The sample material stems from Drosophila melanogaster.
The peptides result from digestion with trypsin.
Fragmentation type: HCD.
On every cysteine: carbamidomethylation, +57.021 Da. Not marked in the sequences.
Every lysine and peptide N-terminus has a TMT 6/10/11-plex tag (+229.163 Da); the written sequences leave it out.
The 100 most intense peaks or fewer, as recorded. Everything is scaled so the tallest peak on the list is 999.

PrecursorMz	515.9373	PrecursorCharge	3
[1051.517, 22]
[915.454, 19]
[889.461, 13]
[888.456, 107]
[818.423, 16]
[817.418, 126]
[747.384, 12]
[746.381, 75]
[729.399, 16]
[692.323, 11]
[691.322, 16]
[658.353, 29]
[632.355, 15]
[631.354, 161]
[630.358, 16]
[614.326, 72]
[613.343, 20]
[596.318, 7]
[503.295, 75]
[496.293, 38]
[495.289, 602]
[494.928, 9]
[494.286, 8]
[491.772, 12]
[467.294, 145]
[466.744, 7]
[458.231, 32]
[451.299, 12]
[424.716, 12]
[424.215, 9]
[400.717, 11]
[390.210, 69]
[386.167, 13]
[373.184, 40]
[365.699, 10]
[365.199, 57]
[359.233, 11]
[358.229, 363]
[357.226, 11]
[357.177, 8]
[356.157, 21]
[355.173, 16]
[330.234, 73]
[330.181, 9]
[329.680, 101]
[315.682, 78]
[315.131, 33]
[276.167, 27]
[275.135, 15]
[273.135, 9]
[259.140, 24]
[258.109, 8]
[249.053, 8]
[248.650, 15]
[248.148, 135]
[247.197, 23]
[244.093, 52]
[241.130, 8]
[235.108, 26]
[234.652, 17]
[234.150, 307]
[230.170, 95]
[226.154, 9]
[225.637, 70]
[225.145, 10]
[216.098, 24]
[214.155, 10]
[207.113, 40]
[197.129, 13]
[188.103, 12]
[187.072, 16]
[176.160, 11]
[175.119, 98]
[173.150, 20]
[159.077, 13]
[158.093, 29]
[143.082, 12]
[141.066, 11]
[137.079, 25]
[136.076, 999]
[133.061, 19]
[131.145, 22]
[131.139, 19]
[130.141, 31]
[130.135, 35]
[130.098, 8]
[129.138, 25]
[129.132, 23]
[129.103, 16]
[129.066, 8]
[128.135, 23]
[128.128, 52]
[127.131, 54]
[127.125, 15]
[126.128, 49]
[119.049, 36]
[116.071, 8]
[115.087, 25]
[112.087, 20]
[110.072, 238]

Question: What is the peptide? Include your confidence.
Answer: QHYAADQINTR [99%]

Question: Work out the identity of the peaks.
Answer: 175.119: y1 +R, 276.167: y2 +T, 390.210: y3 +N, 503.295: y4 +I, 631.354: y5 +Q, 746.381: y6 +D, 817.418: y7 +A, 888.456: y8 +A, 1051.517: y9 +Y, 358.229: b1 +Q, 495.289: b2 +H, 248.148: b2^2, 658.353: b3 +Y, 329.680: b3^2, 365.199: b4^2 +A, 400.717: b5^2 +A, 915.454: b6 +D, 458.231: b6^2, 158.093: y1-NH3, 259.140: y2-NH3, 373.184: y3-NH3, 613.343: y5-H2O, 614.326: y5-NH3, 330.234: a1, 467.294: a2, 630.358: a3, 115.087: int(AA-CO), 143.082: int(AA), 159.077: int(AD-CO), 187.072: int(AD), 188.103: int(NT-CO), 207.113: int(YA-CO), 216.098: int(NT), 235.108: int(YA), 244.093: int(DQ), 258.109: int(AAD), 315.131: int(ADQ), 357.177: int(DQI), 386.167: int(AADQ), 110.072: imm H, 112.087: imm R-NH3, 136.076: imm Y, 230.170: whole tag, 126.128: tag reporter, 127.125: tag reporter, 127.131: tag reporter, 128.128: tag reporter, 128.135: tag reporter, 129.132: tag reporter, 129.138: tag reporter, 130.135: tag reporter, 130.141: tag reporter, 131.139: tag reporter, 131.145: tag reporter, 137.079: imm Y iso1, 248.650: b2^2 iso1, 330.181: b3^2 iso1, 359.233: b1 iso1, 365.699: b4^2 iso1, 496.293: b2 iso1, 632.355: y5 iso1, 747.384: y6 iso1, 818.423: y7 iso1, 889.461: y8 iso1